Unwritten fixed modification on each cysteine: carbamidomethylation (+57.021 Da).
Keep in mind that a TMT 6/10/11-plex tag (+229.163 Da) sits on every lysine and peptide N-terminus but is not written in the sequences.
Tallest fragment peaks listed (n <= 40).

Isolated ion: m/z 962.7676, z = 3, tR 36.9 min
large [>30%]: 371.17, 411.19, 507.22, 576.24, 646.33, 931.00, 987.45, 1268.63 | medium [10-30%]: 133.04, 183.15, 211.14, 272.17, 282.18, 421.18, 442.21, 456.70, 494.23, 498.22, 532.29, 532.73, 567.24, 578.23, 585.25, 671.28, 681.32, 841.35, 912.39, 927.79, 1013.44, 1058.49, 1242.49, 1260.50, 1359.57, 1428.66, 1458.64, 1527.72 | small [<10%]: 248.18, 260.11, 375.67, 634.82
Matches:
1. CYQCATCSVVCPLAPEDNPYPR [secure]
Modified residues: only the fixed ones | Precursor error: +0.1 ppm | Explained intensity: 63% | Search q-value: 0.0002 | From protein: Heterodisulfide reductase subunit E (DQK91_02320, A0A6P1ZQN0) | Residues: 28-49 | Taxon: Oceanidesulfovibrio marinus | Neutral mass: 2885.281 Da
Peaks accounted for: 987.45 is y8, 1268.63 is y11, 646.33 is y5, 371.17 is internal CPL, 133.04 is immonium C(cam), 912.39 is b5, 1058.49 is y9, 1428.66 is y12, 211.14 is internal PL, 1013.44 is b6, 282.18 is internal PLA, 183.15 is internal PL-CO, 681.32 is b3, 1242.49 is b8-H2O, 532.29 is y4, 272.17 is y2, 1359.57 is b9, 1458.64 is b10, 841.35 is b4, 1527.72 is y13, 442.21 is internal CPLA, 494.23 is y8 2+, 1260.50 is b8, 634.82 is y11 2+, 260.11 is internal VC

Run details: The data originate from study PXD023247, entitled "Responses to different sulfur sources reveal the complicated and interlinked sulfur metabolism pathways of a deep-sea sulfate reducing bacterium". Sample from Oceanidesulfovibrio marinus. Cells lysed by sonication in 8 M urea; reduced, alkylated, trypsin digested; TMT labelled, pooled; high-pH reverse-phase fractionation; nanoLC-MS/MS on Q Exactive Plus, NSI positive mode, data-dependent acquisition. Sample conditions: run type: fraction series; strain: CS1; material: cells. Proteolysis: trypsin. The instrument was Q Exactive Plus, and the fragmentation method was HCD.